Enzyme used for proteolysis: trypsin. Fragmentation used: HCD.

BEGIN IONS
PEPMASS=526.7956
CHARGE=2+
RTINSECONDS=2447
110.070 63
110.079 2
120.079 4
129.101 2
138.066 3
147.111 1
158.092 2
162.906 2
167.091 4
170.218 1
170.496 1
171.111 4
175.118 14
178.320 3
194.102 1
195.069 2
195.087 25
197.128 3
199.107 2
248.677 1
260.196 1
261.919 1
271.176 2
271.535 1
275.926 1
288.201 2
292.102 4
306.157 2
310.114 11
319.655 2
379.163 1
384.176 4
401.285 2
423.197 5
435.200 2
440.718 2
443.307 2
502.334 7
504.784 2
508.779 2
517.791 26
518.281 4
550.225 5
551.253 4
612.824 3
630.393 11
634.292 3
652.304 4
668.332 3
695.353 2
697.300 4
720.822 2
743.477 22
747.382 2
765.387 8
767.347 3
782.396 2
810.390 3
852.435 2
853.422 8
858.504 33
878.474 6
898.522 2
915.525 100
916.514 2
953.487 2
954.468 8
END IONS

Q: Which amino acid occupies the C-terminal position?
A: R (arginine).

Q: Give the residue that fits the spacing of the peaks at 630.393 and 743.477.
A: The gap equals 113.084 and corresponds to leucine or isoleucine (L/I), which has a residue mass of 113.084.

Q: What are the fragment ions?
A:
mz,ion
175.118,y1+
288.201,y2+
401.285,y3+
502.334,y4+
630.393,y5+
743.477,y6+
858.504,y7+
915.525,y8+
195.087,b2+
310.114,b3+
423.197,b4+
551.253,b5+
652.304,b6+
765.387,b7+
878.474,b8+
158.092,y1-NH3+
271.176,y2-NH3+
292.102,b3-H2O+
634.292,b6-H2O+
747.382,b7-H2O+
167.091,a2+
517.791,prec-H2O++
518.281,prec-NH3++
110.070,imm(H)

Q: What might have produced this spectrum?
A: HGDLQTLIR, 99%

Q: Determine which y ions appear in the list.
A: y1, y2, y3, y4, y5, y6, y7 and y8.

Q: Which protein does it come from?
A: DEAD/DEAH box helicase (AAT19DRAFT_8680, A0A2T0AHZ2, Rhodotorula toruloides), residues 1862 to 1870; number of other genes with the same peptide: 3.

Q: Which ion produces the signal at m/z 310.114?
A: The identity of the m/z 310.114 peak is b3+: the first 3 residues (HGD), charge 1+.